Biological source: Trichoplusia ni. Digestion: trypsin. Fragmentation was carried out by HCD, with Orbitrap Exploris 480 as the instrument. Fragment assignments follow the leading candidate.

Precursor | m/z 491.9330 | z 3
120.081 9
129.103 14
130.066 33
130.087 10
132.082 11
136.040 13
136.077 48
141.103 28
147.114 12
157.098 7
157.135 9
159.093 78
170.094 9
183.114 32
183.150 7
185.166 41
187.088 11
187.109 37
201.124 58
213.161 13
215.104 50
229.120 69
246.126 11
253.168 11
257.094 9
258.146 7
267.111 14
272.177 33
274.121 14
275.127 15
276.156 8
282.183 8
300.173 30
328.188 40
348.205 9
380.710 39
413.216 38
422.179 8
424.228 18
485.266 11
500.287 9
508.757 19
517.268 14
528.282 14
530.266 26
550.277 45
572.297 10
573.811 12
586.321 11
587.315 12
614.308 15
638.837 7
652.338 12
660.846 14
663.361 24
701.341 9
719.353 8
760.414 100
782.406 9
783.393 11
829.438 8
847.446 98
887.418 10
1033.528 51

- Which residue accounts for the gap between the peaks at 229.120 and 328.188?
  Observed 99.068, residue mass 99.068, matched to valine (V).

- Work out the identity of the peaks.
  {"y1": 147.114, "y2": 276.156, "y3": 413.216, "y4": 550.277, "y5": 663.361, "y6": 760.414, "y6^2": 380.710, "y7": 847.446, "y7^2": 424.228, "y8": 1033.528, "y8^2": 517.268, "y9^2": 573.811, "b2": 229.120, "b3": 328.188, "y1-18": 129.103, "y1-17": 130.087, "y2-18": 258.146, "y2-17^2": 130.066, "y7-18": 829.438, "y8-17^2": 508.757, "a2": 201.124, "int(VL-28)": 185.166, "int(DV-28)": 187.109, "int(VL)": 213.161, "int(DV)": 215.104, "int(WS-28)": 246.126, "int(HE)": 267.111, "int(LW-28)": 272.177, "int(WS)": 274.121, "int(HH)": 275.127, "int(LW)": 300.173, "int(PIH)": 348.205, "int(PIHH)": 485.266, "int(PIHHE)": 614.308, "imm. W": 159.093}

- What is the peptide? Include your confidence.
  LDVLWSPIHHEK (confidence 99%)

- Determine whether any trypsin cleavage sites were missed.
  None present.

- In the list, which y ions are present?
  y1, y2, y3, y4, y5, y6, y7, y8 and y9.